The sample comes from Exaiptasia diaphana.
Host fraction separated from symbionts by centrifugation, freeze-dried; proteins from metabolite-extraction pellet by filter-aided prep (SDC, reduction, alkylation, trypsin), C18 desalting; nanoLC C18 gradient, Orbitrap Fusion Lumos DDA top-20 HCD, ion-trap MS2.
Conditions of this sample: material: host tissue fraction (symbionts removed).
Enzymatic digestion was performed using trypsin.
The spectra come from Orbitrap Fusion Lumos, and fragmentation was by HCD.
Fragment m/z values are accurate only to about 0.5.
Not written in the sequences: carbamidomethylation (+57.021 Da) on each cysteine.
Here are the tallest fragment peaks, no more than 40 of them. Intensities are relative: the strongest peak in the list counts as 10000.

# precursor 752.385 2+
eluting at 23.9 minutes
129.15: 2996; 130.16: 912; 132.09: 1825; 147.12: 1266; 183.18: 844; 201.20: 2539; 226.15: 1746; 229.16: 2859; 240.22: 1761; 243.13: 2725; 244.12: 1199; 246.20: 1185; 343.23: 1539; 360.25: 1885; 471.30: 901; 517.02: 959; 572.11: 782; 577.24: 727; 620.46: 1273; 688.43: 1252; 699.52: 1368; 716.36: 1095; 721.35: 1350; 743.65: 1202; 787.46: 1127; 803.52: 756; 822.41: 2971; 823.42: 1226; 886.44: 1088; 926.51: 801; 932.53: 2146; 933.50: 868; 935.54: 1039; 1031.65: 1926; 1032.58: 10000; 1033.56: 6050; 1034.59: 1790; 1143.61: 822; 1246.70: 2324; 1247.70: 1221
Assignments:
y2 +AR: 246.20
y6: 688.43
y7 +D: 803.52
y8 +E: 932.53
y9 +V: 1031.65
y11 +SQ: 1246.70
y2-NH3: 229.16
b2-H2O: 240.22
parent-H2O++: 743.65
y8 iso1: 933.50
y11 iso1: 1247.70
Leading candidate: EKSQVEDTLVEAR
Confidence in the match: 99%
PTMs: none
Elemental formula: C62H106N18O25
Calculated mass: 1502.7577 Da
Explained intensity: 24%
Bond coverage: 6 of 12
Protein: Uncharacterized protein (A0A913XQA7)
Protein positions: 2249-2261
Organism: Exaiptasia diaphana